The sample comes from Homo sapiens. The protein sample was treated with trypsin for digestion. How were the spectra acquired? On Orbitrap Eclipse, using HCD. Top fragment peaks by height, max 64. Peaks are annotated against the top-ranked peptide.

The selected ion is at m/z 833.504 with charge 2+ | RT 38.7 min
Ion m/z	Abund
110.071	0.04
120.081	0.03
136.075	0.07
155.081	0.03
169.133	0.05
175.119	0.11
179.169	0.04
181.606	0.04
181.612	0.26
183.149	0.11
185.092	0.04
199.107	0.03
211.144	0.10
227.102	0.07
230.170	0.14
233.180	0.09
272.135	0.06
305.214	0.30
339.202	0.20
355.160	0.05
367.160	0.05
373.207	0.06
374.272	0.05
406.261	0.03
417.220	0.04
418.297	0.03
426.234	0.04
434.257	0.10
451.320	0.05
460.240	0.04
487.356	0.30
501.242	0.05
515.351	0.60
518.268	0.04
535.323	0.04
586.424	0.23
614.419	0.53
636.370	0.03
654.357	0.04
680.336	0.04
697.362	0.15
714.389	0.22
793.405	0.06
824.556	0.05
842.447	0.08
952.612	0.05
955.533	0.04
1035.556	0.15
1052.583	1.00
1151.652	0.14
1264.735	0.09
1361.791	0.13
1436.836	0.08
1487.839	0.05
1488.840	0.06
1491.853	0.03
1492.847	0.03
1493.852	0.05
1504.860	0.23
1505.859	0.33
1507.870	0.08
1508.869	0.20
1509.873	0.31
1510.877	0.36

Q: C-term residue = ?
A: Arginine (R).

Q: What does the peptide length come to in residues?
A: It has 12 residues.

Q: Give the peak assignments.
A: 175.119 [y1 +R], 417.220 [y3 +QN], 518.268 [y4 +T], 714.389 [y6 +PV], 842.447 [y7 +Q], 955.533 [y8 +L], 1052.583 [y9 +P], 1151.652 [y10 +V], 1264.735 [y11 +L], 515.351 [b2 +(tmtpro)-PL], 614.419 [b3 +V], 824.556 [b5 +PL], 952.612 [b6 +Q], 272.135 [y2-NH3], 501.242 [y4-NH3], 697.362 [y6-NH3], 1035.556 [y9-NH3], 374.272 [a1], 487.356 [a2], 586.424 [a3], 183.149 [int. PL-CO], 211.144 [int. PL], 339.202 [int. PLQ], 426.234 [int. QPVT], 535.323 [int. PLQPV], 636.370 [int. PLQPVT], 305.214 [cleaved tag]

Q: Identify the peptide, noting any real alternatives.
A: (tmtpro)-PLVPLQPVTQNR
Confidence in the match: 0.99

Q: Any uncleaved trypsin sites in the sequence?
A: Zero.

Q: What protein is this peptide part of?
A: Plakophilin-2 (PKP2, Q99959), residues 273 to 284.

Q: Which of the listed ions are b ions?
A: b2, b3, b5 and b6.